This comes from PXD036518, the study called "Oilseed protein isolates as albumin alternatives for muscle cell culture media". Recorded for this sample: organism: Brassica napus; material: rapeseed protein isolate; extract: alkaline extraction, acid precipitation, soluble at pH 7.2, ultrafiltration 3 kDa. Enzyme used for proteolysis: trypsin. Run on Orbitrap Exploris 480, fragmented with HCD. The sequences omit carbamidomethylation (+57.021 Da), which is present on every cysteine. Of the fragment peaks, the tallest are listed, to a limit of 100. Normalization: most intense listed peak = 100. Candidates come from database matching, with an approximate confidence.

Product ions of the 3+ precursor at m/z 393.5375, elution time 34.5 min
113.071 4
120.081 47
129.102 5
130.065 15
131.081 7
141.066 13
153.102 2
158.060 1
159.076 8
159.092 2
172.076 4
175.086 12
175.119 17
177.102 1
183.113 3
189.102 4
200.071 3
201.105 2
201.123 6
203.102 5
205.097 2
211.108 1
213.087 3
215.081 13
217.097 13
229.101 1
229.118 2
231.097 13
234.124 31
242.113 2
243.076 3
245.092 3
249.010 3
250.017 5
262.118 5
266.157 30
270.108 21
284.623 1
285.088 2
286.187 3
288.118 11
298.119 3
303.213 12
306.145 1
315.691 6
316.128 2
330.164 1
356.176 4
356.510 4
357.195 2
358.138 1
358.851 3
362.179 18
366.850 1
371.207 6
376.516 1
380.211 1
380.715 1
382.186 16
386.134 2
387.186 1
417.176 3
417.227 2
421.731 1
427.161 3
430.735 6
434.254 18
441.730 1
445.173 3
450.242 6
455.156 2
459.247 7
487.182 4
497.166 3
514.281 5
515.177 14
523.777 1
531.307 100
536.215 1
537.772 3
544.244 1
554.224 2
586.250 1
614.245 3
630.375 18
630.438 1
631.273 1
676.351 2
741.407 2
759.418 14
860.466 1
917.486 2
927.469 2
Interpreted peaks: 120.081: F immonium, 131.081: int(GT-CO), 141.066: int(GT-H2O), 159.076: int(GT), 175.119: y(1), 177.102: int(FG-CO), 201.105: int(PM-CO), 201.123: int(EV-CO), 203.102: int(TE-CO), 205.097: int(FG), 211.108: int(EV-H2O), 213.087: int(TE-H2O), 229.101: int(PM), 229.118: int(EV), 231.097: int(TE), 234.124: a(2), 245.092: b(2)-NH3, 262.118: b(2), 266.157: y(4)++, 270.108: int(GTE-H2O), 286.187: y(2)-NH3, 288.118: int(GTE), 303.213: y(2), 306.145: int(FGT), 315.691: y(5)++, 330.164: int(TEV), 357.195: int(PMK), 371.207: y(6)-H2O++, 380.211: y(6)++, 387.186: int(GTEV), 417.227: y(3)-NH3, 421.731: y(7)-H2O++, 430.735: y(7)++, 434.254: y(3), 450.242: y(8)-H2O++, 459.247: y(8)++, 514.281: y(4)-NH3, 523.777: y(9)-H2O++, 531.307: y(4), 630.375: y(5), 631.273: b(6)-NH3, 741.407: y(6)-H2O, 759.418: y(6), 860.466: y(7), 917.486: y(8)
Peptide candidates: {"NFGTEVPMKR": "99%"}
Mods: none
Calculated monoisotopic mass: 1177.5914 Da
Precursor mass error: -0.6 ppm
Matched intensity: 69%
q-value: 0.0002
Residues the ladder does not order: N1-F2